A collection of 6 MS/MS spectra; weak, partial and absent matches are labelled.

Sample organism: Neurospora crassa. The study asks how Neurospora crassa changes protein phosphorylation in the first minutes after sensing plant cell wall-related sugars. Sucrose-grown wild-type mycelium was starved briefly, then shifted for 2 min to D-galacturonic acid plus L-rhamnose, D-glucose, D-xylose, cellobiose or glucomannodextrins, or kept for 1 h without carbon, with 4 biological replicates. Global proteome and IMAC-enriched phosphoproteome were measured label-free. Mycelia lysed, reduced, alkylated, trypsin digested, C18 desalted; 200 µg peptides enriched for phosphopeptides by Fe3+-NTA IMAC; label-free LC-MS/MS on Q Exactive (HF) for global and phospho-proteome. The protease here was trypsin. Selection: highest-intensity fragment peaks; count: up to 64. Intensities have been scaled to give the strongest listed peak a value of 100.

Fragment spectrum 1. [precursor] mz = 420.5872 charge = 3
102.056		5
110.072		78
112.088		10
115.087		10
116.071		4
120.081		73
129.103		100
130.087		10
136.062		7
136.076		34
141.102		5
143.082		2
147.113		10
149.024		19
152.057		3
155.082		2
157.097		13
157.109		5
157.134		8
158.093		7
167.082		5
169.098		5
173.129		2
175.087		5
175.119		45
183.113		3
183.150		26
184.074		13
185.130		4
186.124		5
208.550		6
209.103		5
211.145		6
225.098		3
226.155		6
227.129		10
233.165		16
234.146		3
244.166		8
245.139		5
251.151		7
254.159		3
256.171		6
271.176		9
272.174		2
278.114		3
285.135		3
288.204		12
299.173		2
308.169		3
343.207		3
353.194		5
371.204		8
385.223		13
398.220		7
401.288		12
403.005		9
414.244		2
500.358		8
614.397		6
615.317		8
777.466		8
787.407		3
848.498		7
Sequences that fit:
1. GVAAIAYNVLLR	0.99
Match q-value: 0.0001
Identified fragments: 112.09 imm(R-NH3), 129.10 a2, 136.08 imm(Y), 157.10 b2, 157.11 y1-H2O, 158.09 y1-NH3, 175.12 y1, 271.18 y2-NH3, 288.20 y2, 299.17 b4, 401.29 y3, 500.36 y4, 614.40 y5, 777.47 y6, 848.50 y7

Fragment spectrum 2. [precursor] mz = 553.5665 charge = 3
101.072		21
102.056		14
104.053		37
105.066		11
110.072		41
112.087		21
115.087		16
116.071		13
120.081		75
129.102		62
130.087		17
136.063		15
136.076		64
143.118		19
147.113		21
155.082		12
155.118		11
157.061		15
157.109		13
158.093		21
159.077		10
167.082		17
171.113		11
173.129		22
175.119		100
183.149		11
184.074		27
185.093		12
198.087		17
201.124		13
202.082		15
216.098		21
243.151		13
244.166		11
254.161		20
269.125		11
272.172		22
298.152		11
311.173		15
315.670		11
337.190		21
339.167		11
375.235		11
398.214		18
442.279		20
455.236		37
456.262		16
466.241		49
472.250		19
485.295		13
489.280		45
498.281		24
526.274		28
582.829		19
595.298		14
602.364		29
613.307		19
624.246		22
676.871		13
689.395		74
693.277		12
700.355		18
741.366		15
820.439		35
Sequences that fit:
1. QASINYSDS[Phospho]FSGFR	0.20
2. QASINYS[Phospho]DSFSGFR	0.20
3. QASINY[Phospho]SDSFSGFR	0.10
4. QAS[Phospho]INYSDSFSGFR	0.05
The doubt is over which residue is modified.
Identified fragments for the first candidate: 101.07 a1, 112.09 imm(R-NH3), 120.08 imm(F), 136.08 imm(Y), 157.11 y1-H2O, 158.09 y1-NH3, 175.12 y1, 269.13 b3-H2O, 298.15 y5-H2O²⁺, 466.24 y4, 595.30 y5-H2O, 613.31 y5

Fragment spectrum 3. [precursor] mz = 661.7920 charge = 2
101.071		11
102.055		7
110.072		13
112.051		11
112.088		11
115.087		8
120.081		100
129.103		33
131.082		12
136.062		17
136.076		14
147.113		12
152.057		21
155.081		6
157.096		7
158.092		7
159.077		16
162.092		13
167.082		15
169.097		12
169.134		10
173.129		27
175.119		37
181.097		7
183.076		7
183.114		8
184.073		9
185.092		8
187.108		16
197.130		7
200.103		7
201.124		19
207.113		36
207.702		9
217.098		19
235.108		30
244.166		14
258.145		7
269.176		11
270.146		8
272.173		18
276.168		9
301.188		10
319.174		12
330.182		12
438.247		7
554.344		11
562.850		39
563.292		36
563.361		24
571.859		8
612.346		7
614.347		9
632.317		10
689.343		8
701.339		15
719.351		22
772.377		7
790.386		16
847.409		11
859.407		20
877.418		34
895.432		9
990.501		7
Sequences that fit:
1. FSLSASS[Phospho]PFGSR	0.90
2. FSLSAS[Phospho]SPFGSR	0.10
The doubt is over which residue is modified.
Identified fragments for the first candidate: 112.09 imm(R-NH3), 120.08 imm(F), 158.09 y1-NH3, 175.12 y1, 207.11 a2, 217.10 b2-H2O, 235.11 b2, 319.17 y3, 330.18 b3-H2O, 563.29 y5, 632.32 y6-H3PO4, 719.35 y7-H3PO4, 790.39 y8-H3PO4, 877.42 y9-H3PO4, 990.50 y10-H3PO4

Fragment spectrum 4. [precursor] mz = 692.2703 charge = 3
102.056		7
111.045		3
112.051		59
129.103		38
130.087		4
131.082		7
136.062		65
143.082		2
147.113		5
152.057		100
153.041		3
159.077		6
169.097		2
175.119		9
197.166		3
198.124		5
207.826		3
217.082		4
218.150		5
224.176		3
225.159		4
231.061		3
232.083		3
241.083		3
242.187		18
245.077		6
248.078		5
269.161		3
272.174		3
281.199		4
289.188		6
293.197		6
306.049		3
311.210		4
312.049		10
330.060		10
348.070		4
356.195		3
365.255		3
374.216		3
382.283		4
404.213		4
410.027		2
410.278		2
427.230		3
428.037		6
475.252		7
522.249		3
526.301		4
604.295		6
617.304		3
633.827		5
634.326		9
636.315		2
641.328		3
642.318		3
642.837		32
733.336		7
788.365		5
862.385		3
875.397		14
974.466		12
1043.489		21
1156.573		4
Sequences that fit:
1. SAS[Phospho]KAVDEDDDEEEADAAK	0.80
2. S[Phospho]ASKAVDEDDDEEEADAAK	0.10
The doubt is over which residue is modified.
Identified fragments for the first candidate: 102.06 imm(E), 129.10 y1-H2O, 130.09 y1-NH3, 131.08 a2, 147.11 y1, 159.08 b2, 218.15 y2, 289.19 y3, 356.20 b4-H3PO4, 404.21 y4, 427.23 b5-H3PO4, 475.25 y5, 526.30 b6-H3PO4, 604.30 y6, 641.33 b7-H3PO4, 733.34 y7, 862.39 y8

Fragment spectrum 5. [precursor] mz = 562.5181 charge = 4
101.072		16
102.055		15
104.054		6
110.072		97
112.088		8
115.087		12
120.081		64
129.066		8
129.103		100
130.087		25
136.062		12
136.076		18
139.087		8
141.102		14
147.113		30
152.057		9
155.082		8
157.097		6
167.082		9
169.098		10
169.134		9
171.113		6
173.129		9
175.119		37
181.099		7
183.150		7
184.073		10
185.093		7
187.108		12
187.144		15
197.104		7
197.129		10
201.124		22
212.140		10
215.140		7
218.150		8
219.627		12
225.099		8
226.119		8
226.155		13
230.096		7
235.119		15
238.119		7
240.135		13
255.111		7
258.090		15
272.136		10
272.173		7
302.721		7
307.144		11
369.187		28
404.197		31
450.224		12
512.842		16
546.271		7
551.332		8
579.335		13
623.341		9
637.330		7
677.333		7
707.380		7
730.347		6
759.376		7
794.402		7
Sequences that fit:
1. DRPPIAGAFDDIT[Phospho]HRPSSSK	0.30
2. DRPPIAGAFDDITHRPS[Phospho]SSK	0.25
3. DRPPIAGAFDDITHRPSSS[Phospho]K	0.20
4. DRPPIAGAFDDITHRPSS[Phospho]SK	0.15
The doubt is over which residue is modified.
Identified fragments for the first candidate: 110.07 imm(H), 112.09 imm(R-NH3), 120.08 imm(F), 129.10 y1-H2O, 130.09 y1-NH3, 147.11 y1, 255.11 b2-NH3, 272.14 b2, 369.19 b3, 551.33 a5, 579.34 b5, 707.38 b7

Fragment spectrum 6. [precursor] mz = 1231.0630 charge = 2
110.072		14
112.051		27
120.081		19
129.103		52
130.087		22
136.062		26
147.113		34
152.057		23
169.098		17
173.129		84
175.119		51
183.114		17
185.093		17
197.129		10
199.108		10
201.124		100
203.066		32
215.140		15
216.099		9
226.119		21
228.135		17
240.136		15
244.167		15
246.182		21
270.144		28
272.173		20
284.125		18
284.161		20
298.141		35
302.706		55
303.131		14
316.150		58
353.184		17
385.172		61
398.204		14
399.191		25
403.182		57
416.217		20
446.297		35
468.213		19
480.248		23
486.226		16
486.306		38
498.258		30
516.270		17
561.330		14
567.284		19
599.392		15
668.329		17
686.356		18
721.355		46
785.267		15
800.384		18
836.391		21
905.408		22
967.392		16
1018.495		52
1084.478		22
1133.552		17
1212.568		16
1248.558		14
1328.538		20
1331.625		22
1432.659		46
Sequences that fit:
1. TVDSLSTNITTPDLS[Phospho]DC[Carbamidomethyl]DSLVK	0.90
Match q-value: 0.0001
Identified fragments: 129.10 y1-H2O, 130.09 y1-NH3, 147.11 y1, 173.13 a2, 183.11 b2-H2O, 197.13 IT-H2O internal, 199.11 TP internal, 201.12 b2, 203.07 DS internal, 215.14 IT internal, 216.10 TN internal, 228.14 NI internal, 246.18 y2, 298.14 b3-H2O, 303.13 STN internal, 316.15 b3, 385.17 b4-H2O, 403.18 b4, 416.22 LSTN internal, 446.30 y4, 498.26 b5-H2O, 516.27 b5, 561.33 y5, 721.36 y6, 800.38 b8-H2O, 836.39 y7, 905.41 y8-H3PO4, 1018.50 y9-H3PO4, 1133.55 b11, 1328.54 y11, 1331.63 y12-H3PO4, 1432.66 y13-H3PO4